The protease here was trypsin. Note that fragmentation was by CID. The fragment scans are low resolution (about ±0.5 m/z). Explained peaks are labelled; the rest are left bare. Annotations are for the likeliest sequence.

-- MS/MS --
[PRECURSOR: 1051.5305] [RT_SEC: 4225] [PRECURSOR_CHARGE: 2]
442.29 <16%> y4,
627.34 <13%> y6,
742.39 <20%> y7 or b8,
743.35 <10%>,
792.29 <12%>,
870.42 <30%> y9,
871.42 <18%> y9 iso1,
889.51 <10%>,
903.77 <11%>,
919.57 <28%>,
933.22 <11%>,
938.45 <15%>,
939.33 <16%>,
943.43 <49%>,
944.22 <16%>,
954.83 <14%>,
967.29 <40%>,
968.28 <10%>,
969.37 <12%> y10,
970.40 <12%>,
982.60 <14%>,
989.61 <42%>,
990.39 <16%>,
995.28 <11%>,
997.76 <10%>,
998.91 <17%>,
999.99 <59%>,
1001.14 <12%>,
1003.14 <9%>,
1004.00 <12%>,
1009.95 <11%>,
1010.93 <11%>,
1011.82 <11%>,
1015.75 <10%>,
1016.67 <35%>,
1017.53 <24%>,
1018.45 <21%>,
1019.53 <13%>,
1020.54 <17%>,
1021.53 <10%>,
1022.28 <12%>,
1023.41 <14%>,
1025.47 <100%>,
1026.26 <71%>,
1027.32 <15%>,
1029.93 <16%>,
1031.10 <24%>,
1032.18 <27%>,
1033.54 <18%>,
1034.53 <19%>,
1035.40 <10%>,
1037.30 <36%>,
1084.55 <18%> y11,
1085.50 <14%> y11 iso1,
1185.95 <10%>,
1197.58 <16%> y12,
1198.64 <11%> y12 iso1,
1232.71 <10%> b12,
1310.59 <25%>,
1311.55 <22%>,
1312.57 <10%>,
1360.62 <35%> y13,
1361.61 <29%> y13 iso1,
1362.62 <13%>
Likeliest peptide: SSSGNPLVYLDVGADGQPLGR
Confidence: fairly high
Monoisotopic mass: 2101.0440 Da
Precursor mass error: +1.2 ppm
Cleavages seen: 7 of 20
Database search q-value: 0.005
Measured neutral mass: 2101.046 Da